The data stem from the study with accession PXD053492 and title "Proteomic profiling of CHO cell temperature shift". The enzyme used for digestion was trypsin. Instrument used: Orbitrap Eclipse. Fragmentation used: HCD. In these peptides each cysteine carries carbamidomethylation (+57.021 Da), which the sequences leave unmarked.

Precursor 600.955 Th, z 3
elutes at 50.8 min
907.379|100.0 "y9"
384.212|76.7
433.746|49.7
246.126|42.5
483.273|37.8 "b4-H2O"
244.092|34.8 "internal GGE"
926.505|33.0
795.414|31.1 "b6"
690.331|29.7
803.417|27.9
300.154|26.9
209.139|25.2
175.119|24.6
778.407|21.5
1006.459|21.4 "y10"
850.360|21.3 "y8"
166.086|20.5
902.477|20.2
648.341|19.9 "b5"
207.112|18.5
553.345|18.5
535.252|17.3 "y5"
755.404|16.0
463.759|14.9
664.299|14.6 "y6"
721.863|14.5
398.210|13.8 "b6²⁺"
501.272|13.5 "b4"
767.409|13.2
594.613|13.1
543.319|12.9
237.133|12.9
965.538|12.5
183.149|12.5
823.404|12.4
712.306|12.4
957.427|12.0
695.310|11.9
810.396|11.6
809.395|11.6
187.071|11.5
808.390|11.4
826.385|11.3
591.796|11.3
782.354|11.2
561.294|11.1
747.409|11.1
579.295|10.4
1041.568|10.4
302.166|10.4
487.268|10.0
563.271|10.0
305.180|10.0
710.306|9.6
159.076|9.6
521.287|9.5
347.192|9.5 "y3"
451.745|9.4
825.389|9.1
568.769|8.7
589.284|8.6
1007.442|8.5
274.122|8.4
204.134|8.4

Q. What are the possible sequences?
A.
- RKTDFFVGGEEGMAEK: 0.99

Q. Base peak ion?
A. m/z: 907.379 | Ion: y9 | Description: the last 9 residues (GGEEGMAEK), charge 1+

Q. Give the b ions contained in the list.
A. b4, b5 and b6.

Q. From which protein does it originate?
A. Nuclear migration protein nudC (Nudc, A0A061IEW1), residues 38 to 53 (shared; other genes: 2).

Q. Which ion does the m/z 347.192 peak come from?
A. For m/z 347.192, the assignment is y3: the last 3 residues (AEK), charge 1+.